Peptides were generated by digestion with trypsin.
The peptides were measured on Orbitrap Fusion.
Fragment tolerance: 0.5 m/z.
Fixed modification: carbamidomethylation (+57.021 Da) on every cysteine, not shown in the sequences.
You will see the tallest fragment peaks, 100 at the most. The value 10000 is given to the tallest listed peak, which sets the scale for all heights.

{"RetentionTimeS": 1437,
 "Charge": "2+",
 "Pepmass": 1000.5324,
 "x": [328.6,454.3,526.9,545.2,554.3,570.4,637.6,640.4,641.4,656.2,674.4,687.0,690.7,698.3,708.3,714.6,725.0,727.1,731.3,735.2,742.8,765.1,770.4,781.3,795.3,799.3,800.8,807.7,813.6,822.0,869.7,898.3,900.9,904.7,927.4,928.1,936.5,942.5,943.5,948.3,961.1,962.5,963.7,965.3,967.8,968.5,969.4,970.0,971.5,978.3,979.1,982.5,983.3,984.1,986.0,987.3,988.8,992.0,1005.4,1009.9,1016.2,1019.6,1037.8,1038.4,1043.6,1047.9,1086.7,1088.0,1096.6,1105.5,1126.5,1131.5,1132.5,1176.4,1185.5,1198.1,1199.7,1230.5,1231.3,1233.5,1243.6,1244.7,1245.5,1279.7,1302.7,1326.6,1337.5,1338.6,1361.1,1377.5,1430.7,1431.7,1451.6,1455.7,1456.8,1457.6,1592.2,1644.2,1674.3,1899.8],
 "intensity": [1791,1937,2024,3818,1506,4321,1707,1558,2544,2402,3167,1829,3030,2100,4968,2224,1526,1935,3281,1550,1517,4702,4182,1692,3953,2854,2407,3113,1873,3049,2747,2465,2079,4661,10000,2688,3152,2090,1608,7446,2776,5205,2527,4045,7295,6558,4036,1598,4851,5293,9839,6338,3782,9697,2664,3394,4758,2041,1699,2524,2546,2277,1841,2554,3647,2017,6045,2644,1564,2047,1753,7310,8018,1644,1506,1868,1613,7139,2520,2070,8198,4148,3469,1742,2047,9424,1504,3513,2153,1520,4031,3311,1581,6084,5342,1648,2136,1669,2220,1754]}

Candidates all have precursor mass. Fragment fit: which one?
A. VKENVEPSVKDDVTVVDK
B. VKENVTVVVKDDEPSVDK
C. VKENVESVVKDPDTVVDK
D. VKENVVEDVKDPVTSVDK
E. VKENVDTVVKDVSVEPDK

Pick B, VKENVTVVVKDDEPSVDK. Matched fragment ions of the b and y series: 8 for A, 17 for B, 9 for C, 10 for D and 11 for E.

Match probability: 0.99
Fragment ions: b4-NH3 at 454.3, y5 at 545.2, b5 at 570.4, y6-H2O or y12-H2O^2 at 656.2, y6 at 674.4, b7 at 770.4, b9 at 968.5, b9+i at 969.4, b10 at 1096.6, y10 at 1131.5, y11 at 1230.5, y11+i at 1231.3, b12 at 1326.6, y13 at 1430.7, y13+i at 1431.7, b13 at 1455.7, b13+i at 1456.8